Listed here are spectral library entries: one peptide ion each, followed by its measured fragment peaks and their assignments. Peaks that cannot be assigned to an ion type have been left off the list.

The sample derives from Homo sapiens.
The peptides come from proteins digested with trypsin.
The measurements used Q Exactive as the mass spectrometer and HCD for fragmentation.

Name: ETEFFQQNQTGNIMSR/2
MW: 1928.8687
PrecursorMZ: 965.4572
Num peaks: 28
175.120 31 y1
213.090 23 b2-H2O
231.102 18 b2
262.154 36 y2
342.133 55 b3-H2O
360.146 39 b3
371.168 6 int QQN
376.174 5 y3-NH3
393.196 56 y3
489.206 30 b4-H2O
506.287 21 y4
507.224 13 b4
620.325 8 y5
677.349 46 y6
778.392 49 y7
850.391 10 y14++
889.432 15 y8-NH3
892.404 11 y15-NH3++
906.463 36 y8
956.955 10 precursor-NH3++
1003.468 16 y9-NH3
1020.504 92 y9
1131.546 26 y10-NH3
1148.558 100 y10
1259.603 38 y11-NH3
1276.615 87 y11
1406.677 13 y12-NH3
1570.755 13 y13
Confidence: 99%

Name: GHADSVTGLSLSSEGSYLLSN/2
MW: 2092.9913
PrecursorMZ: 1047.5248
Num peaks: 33
195.090 20 b2
201.126 38 int VT
203.069 24 y2-NH3
220.094 67 y2
277.159 18 int YL
315.164 31 y3-H2O
333.183 30 y3
381.160 17 b4
446.263 23 y4
468.186 15 b5
567.260 33 b6
650.299 22 b7-H2O
668.304 31 b7
671.320 24 b14++
725.330 40 b8
734.352 22 b16-H2O++
743.350 19 b16++
815.884 20 b17-H2O++
820.389 25 b9-H2O
838.419 100 b9
872.416 23 b18-H2O++
881.436 27 b18++
907.441 26 b10-H2O
925.439 45 b10
1020.502 45 b11-H2O
1038.513 36 b11
1125.534 25 b12
1323.638 26 b14-H2O
1341.646 29 b14
1467.683 31 b16-H2O
1485.707 24 b16
1648.749 36 b17
1761.809 41 b18
Confidence: 90%

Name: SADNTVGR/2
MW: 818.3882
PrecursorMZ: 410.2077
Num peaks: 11
60.045 29 a1
72.082 17 imm V
74.061 11 imm T
88.041 15 imm D
131.083 100 a2
159.079 50 b2
232.144 20 y2
331.215 15 y3
432.254 17 y4
546.305 22 y5
661.328 46 y6
Confidence: 95%
Not ruled out: ASDNERK [5%]

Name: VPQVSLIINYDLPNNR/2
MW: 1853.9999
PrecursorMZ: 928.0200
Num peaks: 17
136.078 35 imm Y
169.135 13 a2
175.121 36 y1
197.130 15 b2
325.193 72 b3
396.264 13 a4
424.260 21 b4
500.266 54 y4
624.364 15 b6
728.364 30 y6
878.464 25 y15++
1005.476 75 y8
1118.562 100 y9
1231.639 63 y10
1344.719 36 y11
1431.752 99 y12
1658.885 28 y14
Confidence: 99%

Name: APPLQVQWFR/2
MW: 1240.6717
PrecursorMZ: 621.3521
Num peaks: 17
86.097 100 imm L/I
101.072 12 imm Q
120.082 40 imm F
141.104 59 a2
159.093 6 imm W
169.100 33 b2
175.119 18 y1
266.153 5 b3
339.206 4 int PLQ
537.307 11 y8++
585.831 56 y9++
636.320 11 y4
735.397 11 y5
846.451 5 y6-NH3
863.463 18 y6
976.531 12 y7
1073.601 92 y8
Confidence: 99%